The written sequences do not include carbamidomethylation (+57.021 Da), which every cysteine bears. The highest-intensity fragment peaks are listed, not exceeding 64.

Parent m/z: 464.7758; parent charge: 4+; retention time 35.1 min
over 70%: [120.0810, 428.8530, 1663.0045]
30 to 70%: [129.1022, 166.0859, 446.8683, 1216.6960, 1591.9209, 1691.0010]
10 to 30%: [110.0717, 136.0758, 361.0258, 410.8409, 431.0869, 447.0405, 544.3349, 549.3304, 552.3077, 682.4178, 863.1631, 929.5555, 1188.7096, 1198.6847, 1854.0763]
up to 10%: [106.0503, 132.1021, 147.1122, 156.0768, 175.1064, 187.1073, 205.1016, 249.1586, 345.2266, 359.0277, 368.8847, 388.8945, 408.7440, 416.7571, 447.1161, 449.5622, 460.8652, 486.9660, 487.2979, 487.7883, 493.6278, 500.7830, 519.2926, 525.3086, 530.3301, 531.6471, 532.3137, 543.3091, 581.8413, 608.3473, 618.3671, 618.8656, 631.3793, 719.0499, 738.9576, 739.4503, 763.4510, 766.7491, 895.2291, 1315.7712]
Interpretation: YLRKKFGKDVKIDVF [0.90]
Modifications: none
Theoretical neutral mass: 1855.0720 Da
Intensity explained: 41%
From protein: Prenylcysteine oxidase 1 (Pcyox1, Q9CQF9)
Protein's organism: Mus musculus
Measured neutral mass: 1855.074 Da
Identified fragments: 120.0810 = immonium F | 136.0758 = immonium Y | 166.0859 = y1 | 249.1586 = a2 | 345.2266 = b5^2 | 618.3671 = b10^2 | 682.4178 = b11^2 | 738.9576 = b12^2 | 1591.9209 = b13 | 1663.0045 = a14 | 1691.0010 = b14

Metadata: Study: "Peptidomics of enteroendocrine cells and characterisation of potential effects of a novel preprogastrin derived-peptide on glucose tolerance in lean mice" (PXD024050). Sample species: Mus musculus. Digestion: none; peptides measured without protease treatment. Analysis was carried out on Q Exactive.